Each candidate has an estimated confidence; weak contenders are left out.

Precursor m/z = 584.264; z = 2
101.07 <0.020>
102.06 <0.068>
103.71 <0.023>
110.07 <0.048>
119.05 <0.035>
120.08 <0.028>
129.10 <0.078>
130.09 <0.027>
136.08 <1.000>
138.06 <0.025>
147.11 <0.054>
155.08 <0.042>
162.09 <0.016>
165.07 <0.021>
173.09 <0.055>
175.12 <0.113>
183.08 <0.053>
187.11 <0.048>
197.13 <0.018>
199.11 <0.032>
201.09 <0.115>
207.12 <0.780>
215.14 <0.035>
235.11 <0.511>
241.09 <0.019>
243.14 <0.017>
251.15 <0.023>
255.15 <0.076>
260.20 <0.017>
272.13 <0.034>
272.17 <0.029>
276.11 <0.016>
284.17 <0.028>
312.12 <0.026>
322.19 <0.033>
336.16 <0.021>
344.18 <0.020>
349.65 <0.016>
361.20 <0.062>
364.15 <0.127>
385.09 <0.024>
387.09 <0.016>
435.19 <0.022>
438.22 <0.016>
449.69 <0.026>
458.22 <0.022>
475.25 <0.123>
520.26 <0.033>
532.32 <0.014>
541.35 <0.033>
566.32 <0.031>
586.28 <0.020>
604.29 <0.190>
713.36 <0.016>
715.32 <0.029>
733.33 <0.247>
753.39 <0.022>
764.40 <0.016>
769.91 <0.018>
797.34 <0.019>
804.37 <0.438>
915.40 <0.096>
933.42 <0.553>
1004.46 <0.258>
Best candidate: YAEAEENWR
Assignment confidence: 99%
Alternatives: none
Modified residues: none | Formula: C51H70N14O18 | Theoretical neutral mass: 1166.4993 Da | Bonds covered: 8 of 8 | Source protein: tRNA (Adenosine(37)-N6)-threonylcarbamoyltransferase complex dimerization subunit type 1 TsaB (tsaB, A0A2R7ZWK3) | Taxon: Carnobacterium divergens | Residues the ladder does not order: none
Ion assignments: 136.08 immonium Y, 207.12 a2, 933.42 y7, 235.11 b2, 804.37 y6, 1004.46 y8, 733.33 y5, 604.29 y4, 364.15 b3, 475.25 y3, 201.09 AE internal, 175.12 y1, 915.40 y7-H2O, 102.06 immonium E, 361.20 y2, 173.09 AE-CO internal, 183.08 AE-H2O internal, 272.13 AEA internal, 715.32 y5-H2O, 458.22 y3-NH3, 435.19 b4, 336.16 a3, 586.28 y4-H2O, 344.18 y2-NH3

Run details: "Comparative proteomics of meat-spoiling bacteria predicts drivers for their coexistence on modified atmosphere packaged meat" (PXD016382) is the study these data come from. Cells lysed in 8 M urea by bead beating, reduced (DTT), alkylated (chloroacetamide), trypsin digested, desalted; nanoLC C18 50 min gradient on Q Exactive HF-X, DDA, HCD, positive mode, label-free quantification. Sample details: material: bacterial cells; medium: meat simulation medium; time: exponential growth phase. Digest: trypsin. The instrument was Q Exactive HF-X, and the fragmentation method was HCD.